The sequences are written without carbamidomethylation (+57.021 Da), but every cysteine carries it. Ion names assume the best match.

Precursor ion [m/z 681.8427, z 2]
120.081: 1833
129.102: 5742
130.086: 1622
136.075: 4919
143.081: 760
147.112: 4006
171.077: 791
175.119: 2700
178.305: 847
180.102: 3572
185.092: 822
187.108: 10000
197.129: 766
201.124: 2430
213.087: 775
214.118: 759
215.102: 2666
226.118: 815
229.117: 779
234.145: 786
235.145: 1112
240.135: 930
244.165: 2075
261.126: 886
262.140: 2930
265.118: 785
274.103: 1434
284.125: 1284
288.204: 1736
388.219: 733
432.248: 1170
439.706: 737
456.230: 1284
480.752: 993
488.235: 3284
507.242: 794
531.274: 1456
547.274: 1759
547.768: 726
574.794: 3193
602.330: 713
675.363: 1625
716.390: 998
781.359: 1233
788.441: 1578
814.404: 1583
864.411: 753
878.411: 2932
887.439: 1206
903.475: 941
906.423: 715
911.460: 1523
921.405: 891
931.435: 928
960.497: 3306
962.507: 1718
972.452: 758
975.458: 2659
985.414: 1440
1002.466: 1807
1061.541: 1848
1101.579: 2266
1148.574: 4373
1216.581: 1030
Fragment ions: 147.112 [y(1)]; 262.140 [y(2)]; 432.248 [y(4)]; 547.274 [y(5)]; 675.363 [y(6)]; 788.441 [y(7)]; 903.475 [y(8)]; 960.497 [y(9)]; 480.752 [y(9)++]; 1061.541 [y(10)]; 531.274 [y(10)++]; 1148.574 [y(11)]; 574.794 [y(11)++]; 215.102 [b(2)]; 931.435 [b(9)]; 1002.466 [b(10)]; 1216.581 [b(12)]; 129.102 [y(1)-H2O]; 130.086 [y(1)-NH3]; 284.125 [b(3)-H2O]; 187.108 [a(2)]; 201.124 [internal-DL-CO]; 229.117 [internal-DL]; 274.103 [internal-TGD]
Candidates, best first:
1. DVSTGDLKDAVN[Deamidated]K (almost certain, 99%)
Mods: deamidation on N12
Chemical formula: C56H95N15O24
Calculated mass: 1361.6674 Da
Backbone bonds with an ion: 11 of 12
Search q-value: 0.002

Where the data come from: Proteolytic enzyme: trypsin. Analysis was carried out on Orbitrap Fusion Lumos.